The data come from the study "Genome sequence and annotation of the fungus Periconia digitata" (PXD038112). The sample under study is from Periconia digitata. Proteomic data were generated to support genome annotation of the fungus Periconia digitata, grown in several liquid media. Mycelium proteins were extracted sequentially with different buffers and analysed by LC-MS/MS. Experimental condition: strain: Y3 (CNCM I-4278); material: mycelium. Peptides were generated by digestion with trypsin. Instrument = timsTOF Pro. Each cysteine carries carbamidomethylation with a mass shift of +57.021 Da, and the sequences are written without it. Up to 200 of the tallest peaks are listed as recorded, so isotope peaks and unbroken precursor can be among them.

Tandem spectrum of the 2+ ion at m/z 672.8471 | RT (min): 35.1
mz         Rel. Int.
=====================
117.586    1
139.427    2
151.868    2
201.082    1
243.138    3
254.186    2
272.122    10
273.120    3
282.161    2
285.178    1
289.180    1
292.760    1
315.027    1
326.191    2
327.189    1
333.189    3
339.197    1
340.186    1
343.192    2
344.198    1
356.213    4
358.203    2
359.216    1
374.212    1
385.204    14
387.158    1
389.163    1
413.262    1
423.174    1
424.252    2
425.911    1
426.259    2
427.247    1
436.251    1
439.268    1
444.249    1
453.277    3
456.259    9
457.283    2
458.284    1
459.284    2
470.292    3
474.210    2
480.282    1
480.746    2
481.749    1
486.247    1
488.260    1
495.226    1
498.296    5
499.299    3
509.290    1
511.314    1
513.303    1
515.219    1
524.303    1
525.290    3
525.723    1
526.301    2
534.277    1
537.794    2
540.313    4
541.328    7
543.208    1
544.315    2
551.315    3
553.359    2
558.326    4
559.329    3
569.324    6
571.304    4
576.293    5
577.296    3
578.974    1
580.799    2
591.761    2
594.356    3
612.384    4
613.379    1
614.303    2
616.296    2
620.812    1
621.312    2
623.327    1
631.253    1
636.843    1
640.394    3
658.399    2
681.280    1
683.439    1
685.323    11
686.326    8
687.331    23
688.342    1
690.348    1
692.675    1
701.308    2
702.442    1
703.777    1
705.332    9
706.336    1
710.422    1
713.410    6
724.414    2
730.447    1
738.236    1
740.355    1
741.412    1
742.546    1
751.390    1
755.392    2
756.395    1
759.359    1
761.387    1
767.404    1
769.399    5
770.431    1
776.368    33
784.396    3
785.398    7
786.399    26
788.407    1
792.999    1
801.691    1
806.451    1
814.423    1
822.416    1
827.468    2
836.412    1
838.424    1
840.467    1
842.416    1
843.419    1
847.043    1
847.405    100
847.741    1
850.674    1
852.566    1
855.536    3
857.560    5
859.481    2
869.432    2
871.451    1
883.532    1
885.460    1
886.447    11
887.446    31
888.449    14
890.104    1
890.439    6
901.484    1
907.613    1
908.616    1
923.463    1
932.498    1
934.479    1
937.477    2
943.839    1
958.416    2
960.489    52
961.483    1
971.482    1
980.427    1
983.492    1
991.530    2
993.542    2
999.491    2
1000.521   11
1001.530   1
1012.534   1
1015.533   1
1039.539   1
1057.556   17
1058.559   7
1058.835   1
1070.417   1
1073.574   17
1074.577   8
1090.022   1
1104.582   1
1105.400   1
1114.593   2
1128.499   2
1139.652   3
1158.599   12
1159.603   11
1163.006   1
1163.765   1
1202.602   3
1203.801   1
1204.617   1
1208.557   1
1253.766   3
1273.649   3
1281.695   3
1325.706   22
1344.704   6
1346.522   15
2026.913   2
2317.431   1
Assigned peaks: b3 = 272.122, y2 = 333.189, int ELI = 356.213, b4 = 385.204, a5 = 470.292, b5-H2O = 480.282, y8²⁺ = 480.746, b5 = 498.296, b5 13C = 499.299, a6 = 541.328, b6-H2O = 551.315, b6 = 569.324, y4 = 576.293, y4 13C = 577.296, y5-H2O = 687.331, y5 = 705.332, y5 13C = 706.336, a8 = 741.412, b8-H2O = 751.390, b8 = 769.399, y6 = 776.368, y7 = 847.405, b9-H2O = 937.477, y8 = 960.489, y9 = 1073.574, y9 13C = 1074.577, y10 = 1202.602, y11 = 1273.649
Ranked matches:
1) AAELIAAEWGWK (prob. 99%)
Modified residues: none
Molecular formula: C64H93N15O17
Calculated mass: 1343.6874 Da
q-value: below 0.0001
Source protein: Glucose-methanol-choline oxidoreductase N-terminal domain-containing protein (PDIGIT_LOCUS13166, A0A9W4UQ24)
Protein positions: 524-535
Species: Periconia digitata
Neutral mass: 1343.680 Da